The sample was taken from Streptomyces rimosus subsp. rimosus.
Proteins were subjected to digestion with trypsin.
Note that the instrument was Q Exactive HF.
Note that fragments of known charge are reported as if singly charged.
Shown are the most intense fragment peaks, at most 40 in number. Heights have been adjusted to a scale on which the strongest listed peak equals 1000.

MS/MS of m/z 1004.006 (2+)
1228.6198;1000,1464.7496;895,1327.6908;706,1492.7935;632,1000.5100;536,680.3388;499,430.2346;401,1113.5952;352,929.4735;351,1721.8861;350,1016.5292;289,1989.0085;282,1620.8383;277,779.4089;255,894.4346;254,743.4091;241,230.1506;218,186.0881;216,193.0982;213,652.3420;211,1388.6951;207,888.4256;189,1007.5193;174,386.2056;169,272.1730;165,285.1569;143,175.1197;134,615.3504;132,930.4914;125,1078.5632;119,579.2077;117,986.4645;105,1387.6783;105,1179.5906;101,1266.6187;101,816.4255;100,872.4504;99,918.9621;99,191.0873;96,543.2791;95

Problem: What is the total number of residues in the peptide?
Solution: 20 residues in total.

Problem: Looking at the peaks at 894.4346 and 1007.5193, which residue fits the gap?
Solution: They sit 113.0847 apart, and that matches leucine or isoleucine (L/I) (residue mass 113.0841).

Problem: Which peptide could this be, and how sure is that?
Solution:
* VADSGLHVDIAGEGAETLPR, 0.99

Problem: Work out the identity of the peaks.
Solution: y1 at 175.1197, y2 at 272.1730, y5 at 615.3504, y7 at 743.4091, y8 at 872.4504, y9 at 929.4735, y10 at 1000.5100, y11 at 1113.5952, y12 at 1228.6198, y13 at 1327.6908, y14 at 1464.7496, y17 at 1721.8861, y18^2 at 918.9621, b6 at 543.2791, b7 at 680.3388, b8 at 779.4089, b9 at 894.4346, b10 at 1007.5193, b11 at 1078.5632, a7 at 652.3420